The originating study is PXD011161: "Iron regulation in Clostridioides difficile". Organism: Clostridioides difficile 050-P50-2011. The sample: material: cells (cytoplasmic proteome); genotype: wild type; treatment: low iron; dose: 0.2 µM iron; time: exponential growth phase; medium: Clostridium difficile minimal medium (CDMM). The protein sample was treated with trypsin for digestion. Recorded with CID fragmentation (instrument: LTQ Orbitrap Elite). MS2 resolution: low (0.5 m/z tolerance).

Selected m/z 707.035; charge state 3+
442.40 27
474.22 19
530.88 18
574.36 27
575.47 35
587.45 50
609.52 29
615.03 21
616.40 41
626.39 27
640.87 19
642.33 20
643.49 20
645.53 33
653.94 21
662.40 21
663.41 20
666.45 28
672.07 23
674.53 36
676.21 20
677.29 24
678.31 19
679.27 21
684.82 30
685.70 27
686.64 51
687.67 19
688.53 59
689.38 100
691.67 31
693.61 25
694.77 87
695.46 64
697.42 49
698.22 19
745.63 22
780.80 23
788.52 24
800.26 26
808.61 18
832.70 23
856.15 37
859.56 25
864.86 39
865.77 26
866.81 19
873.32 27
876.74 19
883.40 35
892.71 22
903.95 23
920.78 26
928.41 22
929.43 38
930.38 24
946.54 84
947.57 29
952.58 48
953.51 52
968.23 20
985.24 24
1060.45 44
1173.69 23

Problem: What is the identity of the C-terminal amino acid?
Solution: Residue: lysine (K).

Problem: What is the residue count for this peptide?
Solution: Its length is 18 residues.

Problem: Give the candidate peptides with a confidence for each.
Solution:
#1 VYQIAEELNISNEELINK (prob. 99%)

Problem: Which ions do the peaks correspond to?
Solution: b5+ = 575.47, y10++ or b10++ = 587.45, y5+ = 616.40, y14++ = 808.61, y7+ = 859.56, y8+ or b8+ = 946.54, b9+ = 1060.45, y10+ or b10+ = 1173.69

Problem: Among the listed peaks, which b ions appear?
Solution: b5 and b9.

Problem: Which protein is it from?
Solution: Translation initiation factor IF-2 (infB, Q18BH4), residues 6 to 23.

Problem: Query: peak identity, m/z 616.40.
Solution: m/z 616.40 is due to y5+, that is, the last 5 residues (ELINK), charge 1+.

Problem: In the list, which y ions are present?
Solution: y5, y7 and y14.